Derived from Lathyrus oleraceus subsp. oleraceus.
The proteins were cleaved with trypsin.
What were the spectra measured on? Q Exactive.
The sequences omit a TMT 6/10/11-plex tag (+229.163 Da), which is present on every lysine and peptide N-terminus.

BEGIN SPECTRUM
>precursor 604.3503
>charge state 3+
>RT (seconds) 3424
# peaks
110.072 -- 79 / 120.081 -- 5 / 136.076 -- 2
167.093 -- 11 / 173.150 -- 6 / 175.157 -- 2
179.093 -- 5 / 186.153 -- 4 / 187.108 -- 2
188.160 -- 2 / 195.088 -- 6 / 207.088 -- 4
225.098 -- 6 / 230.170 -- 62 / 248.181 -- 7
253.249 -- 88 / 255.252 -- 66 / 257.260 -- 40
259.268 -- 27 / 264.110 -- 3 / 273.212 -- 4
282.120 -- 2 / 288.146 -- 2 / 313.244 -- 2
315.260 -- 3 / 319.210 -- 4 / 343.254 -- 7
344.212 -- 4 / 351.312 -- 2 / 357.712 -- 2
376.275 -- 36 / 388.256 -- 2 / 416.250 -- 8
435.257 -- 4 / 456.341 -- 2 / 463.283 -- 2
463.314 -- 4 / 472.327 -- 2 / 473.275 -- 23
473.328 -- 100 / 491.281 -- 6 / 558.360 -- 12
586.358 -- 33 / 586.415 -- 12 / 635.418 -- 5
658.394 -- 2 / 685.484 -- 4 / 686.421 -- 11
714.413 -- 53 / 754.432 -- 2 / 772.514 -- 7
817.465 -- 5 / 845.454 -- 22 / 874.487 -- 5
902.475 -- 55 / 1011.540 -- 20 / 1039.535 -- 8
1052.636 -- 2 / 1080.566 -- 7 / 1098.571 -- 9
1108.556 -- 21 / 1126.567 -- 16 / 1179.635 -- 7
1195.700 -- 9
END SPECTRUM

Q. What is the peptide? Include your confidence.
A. {"WGLQMGHSVLPK": 0.99}

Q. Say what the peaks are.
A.
immonium H	110.072
GH-CO internal	167.093
SV internal	187.108
GH internal	195.088
HS-H2O internal	207.088
HS internal	225.098
whole tag	230.170
GHS-H2O internal	264.110
GHS internal	282.120
y1	376.275
a1	388.256
b1	416.250
b2	473.275
y2	473.328
a3	558.360
b3	586.358
y3	586.415
y4	685.484
a4	686.421
b4	714.413
y5	772.514
a5	817.465
b5	845.454
a6	874.487
b6	902.475
a7	1011.540
b7	1039.535
a8	1098.571
b8-H2O	1108.556
b8	1126.567

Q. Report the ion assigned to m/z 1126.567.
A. The ion at m/z 1126.567 is b8, corresponding to the first 8 residues (WGLQMGHS), charge 1+.

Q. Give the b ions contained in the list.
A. b1, b2, b3, b4, b5, b6, b7 and b8.

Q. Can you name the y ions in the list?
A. y1, y2, y3, y4 and y5.

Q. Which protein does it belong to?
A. NADPH-dependent aldo-keto reductase (KIW84_043343, A0A9D4XF56, Pisum sativum), residues 245 to 256 (not unique: other genes encoding it, 1).